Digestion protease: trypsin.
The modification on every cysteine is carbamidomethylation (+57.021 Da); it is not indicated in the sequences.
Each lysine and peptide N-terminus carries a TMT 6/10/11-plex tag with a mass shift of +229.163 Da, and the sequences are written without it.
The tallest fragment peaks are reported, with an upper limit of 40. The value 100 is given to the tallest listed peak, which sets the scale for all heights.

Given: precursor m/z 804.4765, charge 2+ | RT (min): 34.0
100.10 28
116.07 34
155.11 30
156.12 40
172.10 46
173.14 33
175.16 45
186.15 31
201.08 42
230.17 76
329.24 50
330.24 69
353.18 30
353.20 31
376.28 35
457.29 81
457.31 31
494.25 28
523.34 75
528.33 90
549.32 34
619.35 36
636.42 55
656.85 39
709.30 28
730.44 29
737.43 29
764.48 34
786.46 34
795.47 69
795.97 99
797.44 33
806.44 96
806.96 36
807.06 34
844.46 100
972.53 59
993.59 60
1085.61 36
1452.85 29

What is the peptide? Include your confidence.
VQASTQQLFK [99%]

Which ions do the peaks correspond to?
- cleaved tag, 230.17
- b1, 329.24
- y1, 376.28
- b2, 457.29
- y2, 523.34
- b3, 528.33
- y3, 636.42
- y4, 764.48
- precursor-H2O++, 795.47
- precursor-NH3++, 795.97
- b6, 844.46
- b7, 972.53
- y6, 993.59
- b8, 1085.61

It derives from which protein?
Uncharacterized protein (HaLaN_30838, A0A6A0AG81, Haematococcus lacustris), residues 44 to 53.

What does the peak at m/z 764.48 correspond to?
The ion y4 gives the peak at m/z 764.48; it corresponds to the last 4 residues (QLFK), charge 1+.

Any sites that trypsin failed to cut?
No, none.